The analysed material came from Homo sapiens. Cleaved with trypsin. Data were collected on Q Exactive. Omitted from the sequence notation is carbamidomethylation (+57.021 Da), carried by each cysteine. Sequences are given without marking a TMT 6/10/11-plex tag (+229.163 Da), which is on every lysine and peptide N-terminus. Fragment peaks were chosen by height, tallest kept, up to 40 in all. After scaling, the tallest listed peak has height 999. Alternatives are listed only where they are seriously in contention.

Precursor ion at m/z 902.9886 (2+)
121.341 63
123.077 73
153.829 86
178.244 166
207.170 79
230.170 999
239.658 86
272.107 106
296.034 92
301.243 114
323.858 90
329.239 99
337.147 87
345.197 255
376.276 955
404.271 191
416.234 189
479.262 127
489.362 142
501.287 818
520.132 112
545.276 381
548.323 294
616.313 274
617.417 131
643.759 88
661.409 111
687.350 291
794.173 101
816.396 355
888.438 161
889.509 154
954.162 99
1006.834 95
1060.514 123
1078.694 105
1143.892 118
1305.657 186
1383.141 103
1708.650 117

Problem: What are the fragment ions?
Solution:
* 376.276 = y1
* 489.362 = y2
* 617.417 = y4
* 345.197 = b1
* 416.234 = b2
* 545.276 = b3
* 616.313 = b4
* 687.350 = b5
* 816.396 = b6
* 230.170 = tag ion

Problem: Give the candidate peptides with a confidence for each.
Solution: DAEAAEATAEGALK, near certain, 99%

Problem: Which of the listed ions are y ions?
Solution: y1, y2 and y4.

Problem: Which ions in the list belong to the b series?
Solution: b1, b2, b3, b4, b5 and b6.

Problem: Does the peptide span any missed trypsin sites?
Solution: None were missed.

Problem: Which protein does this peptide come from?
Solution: Nuclear receptor corepressor 2 (NCOR2, Q9Y618), residues 879 to 892.